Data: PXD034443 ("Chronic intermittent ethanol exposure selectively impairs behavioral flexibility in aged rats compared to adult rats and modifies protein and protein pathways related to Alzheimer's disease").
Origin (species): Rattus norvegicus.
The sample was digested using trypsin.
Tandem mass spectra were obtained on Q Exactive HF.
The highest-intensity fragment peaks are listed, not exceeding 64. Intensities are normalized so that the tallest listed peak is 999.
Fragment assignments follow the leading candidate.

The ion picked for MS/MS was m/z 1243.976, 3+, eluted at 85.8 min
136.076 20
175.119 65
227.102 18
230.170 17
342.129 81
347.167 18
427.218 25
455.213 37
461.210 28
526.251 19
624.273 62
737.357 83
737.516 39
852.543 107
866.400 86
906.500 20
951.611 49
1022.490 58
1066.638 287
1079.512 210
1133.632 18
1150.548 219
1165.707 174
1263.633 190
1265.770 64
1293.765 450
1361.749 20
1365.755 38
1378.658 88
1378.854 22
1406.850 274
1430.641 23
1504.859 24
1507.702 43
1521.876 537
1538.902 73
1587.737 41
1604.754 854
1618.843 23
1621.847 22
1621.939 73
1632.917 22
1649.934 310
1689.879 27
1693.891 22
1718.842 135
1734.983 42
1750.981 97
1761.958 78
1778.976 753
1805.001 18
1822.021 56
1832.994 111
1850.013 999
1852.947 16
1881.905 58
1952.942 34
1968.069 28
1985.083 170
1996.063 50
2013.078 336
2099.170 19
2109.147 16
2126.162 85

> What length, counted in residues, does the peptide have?
28 residues.

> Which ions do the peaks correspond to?
175.119  y1 +R
347.167  y3 +GD
461.210  y4 +N
624.273  y5 +Y
737.357  y6 +I
866.400  y7 +E
1022.490  y9 +GV
1079.512  y10 +G
1150.548  y11 +A
1263.633  y12 +I
1378.658  y13 +D
1507.702  y14 +E
1604.754  y15 +P
737.516  b1 +[TMTpro]-K[TMTpro]
852.543  b2 +D
951.611  b3 +V
1066.638  b4 +D
1165.707  b5 +V
1293.765  b6 +Q
1406.850  b7 +I
1521.876  b8 +D
1649.934  b9 +Q
1778.976  b10 +E
1850.013  b11 +A
2013.078  b12 +Y
2126.162  b13 +L
1587.737  y15-NH3
1504.859  b8-NH3
1632.917  b9-NH3
1761.958  b10-NH3
1832.994  b11-NH3
1996.063  b12-NH3
2109.147  b13-NH3
1265.770  a6
1378.854  a7
1621.939  a9
1750.981  a10
1822.021  a11
1985.083  a12
227.102  internal-PE
342.129  internal-PED
455.213  internal-LPED
526.251  internal-PEDIA
136.076  imm(Y)

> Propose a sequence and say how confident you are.
[TMTpro]-K[TMTpro]DVDVQIDQEAYLPEDIAGGVEIYNGDR
How sure: almost certain

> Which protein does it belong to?
ATPase H+ transporting V1 subunit E1 (Atp6v1e1, A0A8I6GFS9), residues 169 to 196.

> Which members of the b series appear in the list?
b1, b2, b3, b4, b5, b6, b7, b8, b9, b10, b11, b12 and b13.

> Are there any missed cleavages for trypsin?
Number missed: 1, directly after K1.

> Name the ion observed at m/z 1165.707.
Assignment for m/z 1165.707: b5, i.e. the first 5 residues (KDVDV), charge 1+.